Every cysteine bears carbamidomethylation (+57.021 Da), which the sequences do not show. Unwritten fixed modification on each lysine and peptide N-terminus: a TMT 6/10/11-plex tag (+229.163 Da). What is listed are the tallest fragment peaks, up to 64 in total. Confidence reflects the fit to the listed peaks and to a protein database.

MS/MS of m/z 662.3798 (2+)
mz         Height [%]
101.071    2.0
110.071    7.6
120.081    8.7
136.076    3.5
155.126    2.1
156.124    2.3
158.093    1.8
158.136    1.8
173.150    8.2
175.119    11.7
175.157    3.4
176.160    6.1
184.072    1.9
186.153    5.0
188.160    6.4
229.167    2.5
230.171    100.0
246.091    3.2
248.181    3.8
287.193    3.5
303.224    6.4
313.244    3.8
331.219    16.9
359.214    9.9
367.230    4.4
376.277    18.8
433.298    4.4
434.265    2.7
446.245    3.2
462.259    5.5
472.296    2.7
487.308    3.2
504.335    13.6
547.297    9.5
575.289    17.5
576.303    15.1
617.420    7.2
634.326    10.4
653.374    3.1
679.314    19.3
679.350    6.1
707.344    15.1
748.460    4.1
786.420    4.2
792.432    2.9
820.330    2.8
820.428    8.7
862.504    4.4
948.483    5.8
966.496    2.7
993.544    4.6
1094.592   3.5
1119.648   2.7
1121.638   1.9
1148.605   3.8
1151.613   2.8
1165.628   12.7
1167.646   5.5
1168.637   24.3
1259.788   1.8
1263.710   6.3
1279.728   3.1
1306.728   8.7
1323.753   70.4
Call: TMNMIQK
Estimated probability: 99%
PTMs: only the fixed ones
Chemical formula: C51[13C]8H104N12[15N]2O15S2
Monoisotopic mass: 1322.7456 Da
Mass error: -0.4 ppm
Bonds covered: 6 of 6
Protein: Spindle and kinetochore-associated protein 2 (SKA2, Q8WVK7)
Taxon: Homo sapiens
Interpreted peaks:
101.071	imm. Q
230.171	intact tag
303.224	a1
331.219	b1
376.277	y1
434.265	a2
462.259	b2
487.308	y2-NH3
504.335	y2
576.303	b3
617.420	y3
653.374	precursor-H2O 2+
679.350	a4
707.344	b4
748.460	y4
792.432	a5
820.428	b5
862.504	y5
948.483	b6
993.544	y6
1323.753	precursor

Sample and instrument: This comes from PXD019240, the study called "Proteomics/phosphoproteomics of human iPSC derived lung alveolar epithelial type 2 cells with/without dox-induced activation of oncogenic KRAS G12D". The material is from Homo sapiens. Experimental condition: strain: iPSC line with NKX2-1 GFP and SFTPC tdTomato reporters; material: iPSC-derived alveolar epithelial type 2 cells; genotype: doxycycline-inducible KRAS G12D in AAVS1; extract: whole proteome; tmt mix: doxycycline vs vehicle. The peptides come from proteins digested with trypsin. The instrument was Q Exactive HF-X. Fragments with a clear isotope pattern were recalculated as singly charged ions.